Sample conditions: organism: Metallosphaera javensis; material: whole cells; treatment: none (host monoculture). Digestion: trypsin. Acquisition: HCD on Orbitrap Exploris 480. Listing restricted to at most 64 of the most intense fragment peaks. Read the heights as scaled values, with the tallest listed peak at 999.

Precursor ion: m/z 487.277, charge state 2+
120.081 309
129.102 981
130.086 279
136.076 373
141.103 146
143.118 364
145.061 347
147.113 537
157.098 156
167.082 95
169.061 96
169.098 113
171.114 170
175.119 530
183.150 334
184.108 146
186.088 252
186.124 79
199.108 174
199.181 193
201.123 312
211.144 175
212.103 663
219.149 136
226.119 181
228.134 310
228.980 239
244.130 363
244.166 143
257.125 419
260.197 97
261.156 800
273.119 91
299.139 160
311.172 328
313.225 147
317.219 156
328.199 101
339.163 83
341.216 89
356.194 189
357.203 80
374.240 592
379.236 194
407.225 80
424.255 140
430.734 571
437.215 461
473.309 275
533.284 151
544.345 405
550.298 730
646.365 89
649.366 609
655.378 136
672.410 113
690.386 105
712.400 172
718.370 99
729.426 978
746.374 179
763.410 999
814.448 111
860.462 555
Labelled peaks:
175.119,y1
437.215,y3
550.298,y4
649.366,y5
763.410,y6
860.462,y7
430.734,y7^2+
211.144,b2
424.255,b4
273.119,y2-17
407.225,b4-17
183.150,a2
311.172,internal PNV
120.081,Imm-F
Putative peptide: IPNVIFDR, probability 0.99
PTMs: none
Monoisotopic mass: 972.5393 Da
Share of listed intensity explained: 32%
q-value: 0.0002
Precursor neutral mass: 972.539 Da